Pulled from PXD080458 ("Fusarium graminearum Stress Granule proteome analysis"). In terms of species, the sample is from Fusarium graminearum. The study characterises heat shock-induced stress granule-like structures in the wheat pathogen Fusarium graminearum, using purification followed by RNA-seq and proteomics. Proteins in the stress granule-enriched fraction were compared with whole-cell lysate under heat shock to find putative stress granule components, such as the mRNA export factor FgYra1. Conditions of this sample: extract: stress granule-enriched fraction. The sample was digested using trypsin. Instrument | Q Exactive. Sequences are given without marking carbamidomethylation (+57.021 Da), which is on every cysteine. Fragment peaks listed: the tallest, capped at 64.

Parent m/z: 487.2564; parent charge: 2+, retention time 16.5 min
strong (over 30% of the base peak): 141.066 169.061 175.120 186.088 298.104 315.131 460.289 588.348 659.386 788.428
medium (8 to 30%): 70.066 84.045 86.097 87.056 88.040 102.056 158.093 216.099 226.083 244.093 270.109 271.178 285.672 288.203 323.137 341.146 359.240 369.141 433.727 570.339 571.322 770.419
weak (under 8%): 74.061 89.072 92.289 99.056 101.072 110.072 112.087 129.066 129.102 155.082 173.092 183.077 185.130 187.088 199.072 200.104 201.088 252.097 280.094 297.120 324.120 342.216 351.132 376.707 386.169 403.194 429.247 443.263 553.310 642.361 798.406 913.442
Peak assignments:
m/z 74.061: T immonium
m/z 84.045: E-H2O immonium
m/z 86.097: L/I immonium
m/z 87.056: N immonium
m/z 101.072: Q immonium
m/z 102.056: E immonium
m/z 112.087: R-NH3 immonium
m/z 155.082: internal TA-H2O
m/z 158.093: a2
m/z 169.061: b2-NH3
m/z 173.092: internal TA
m/z 175.120: y1
m/z 183.077: internal EA-H2O
m/z 185.130: internal AL
m/z 186.088: b2
m/z 200.104: internal AQ
m/z 201.088: internal EA
m/z 216.099: internal NE-CO
m/z 226.083: internal NE-H2O
m/z 244.093: internal NE
m/z 271.178: y2-NH3
m/z 285.672: y5-H2O^2
m/z 288.203: y2
m/z 297.120: b3-H2O
m/z 298.104: b3-NH3
m/z 315.131: b3
m/z 342.216: y3-NH3
m/z 359.240: y3
m/z 369.141: b4-NH3
m/z 386.169: b4
m/z 443.263: y4-NH3
m/z 460.289: y4
m/z 570.339: y5-H2O
m/z 571.322: y5-NH3
m/z 588.348: y5
m/z 642.361: y6-NH3
m/z 659.386: y6
m/z 770.419: y7-H2O
m/z 788.428: y7
Top hit: ANEAQTALR
P(correct): 99%
Other candidates: -
Mods: none | Theoretical neutral mass: 972.4989 Da | Mass error: -0.6 ppm | Share of listed intensity explained: 82% | Bond coverage: 7 of 8 | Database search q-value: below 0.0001 | Protein match: Uncharacterized protein (FUG_LOCUS257747, A0A2H3G442) | Protein positions: 208-216 | Protein's organism: Gibberella zeae | Measured neutral mass: 972.498 Da | Order taken from the database: A1-N2